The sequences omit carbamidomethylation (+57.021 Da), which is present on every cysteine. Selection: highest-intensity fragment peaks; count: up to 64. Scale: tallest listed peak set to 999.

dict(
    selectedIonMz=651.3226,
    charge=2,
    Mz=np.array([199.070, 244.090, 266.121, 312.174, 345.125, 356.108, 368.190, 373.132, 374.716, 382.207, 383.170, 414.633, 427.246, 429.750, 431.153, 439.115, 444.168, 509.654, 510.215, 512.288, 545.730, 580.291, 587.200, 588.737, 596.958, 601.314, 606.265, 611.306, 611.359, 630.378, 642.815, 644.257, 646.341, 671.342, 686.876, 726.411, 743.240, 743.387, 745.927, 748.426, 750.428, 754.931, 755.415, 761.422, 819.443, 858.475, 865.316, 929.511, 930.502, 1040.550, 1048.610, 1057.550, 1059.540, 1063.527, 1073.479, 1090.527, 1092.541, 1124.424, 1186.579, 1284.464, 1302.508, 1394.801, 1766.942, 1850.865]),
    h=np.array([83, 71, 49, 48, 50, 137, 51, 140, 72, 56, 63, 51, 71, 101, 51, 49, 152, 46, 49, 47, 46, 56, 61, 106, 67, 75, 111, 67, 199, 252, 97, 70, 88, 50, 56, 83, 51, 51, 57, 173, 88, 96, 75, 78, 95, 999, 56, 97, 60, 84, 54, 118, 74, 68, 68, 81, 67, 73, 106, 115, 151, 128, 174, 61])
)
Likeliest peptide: NEEAPMPVSISK
Posterior probability: 90%
Monoisotopic mass: 1300.6333 Da
Mass error: -2.0 ppm
Protein match: Dynein axonemal heavy chain 12 (Dnah12, Q3V0Q1)
Neutral mass: 1300.631 Da
Residues whose order the peaks leave open: N1-E2, P7-K12
Marked peaks:
244.09: b_2
356.11: b_3-NH3
373.13: b_3
429.75: y_8++
444.17: b_4
630.38: y_6
642.82: p-NH3++
761.42: y_7
858.48: y_8
929.51: y_9
1040.55: y_10-H2O

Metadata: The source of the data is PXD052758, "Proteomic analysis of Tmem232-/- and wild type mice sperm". This sample is of Mus musculus origin. The sample: material: sperm from caudal epididymis; time: 8 weeks old; multiplexed genotypes: Tmem232 knockout and wild type. For digestion, trypsin was used. The instrument used was timsTOF Pro. Processing: isotope clusters collapsed and converted to charge 1; other peaks left as measured.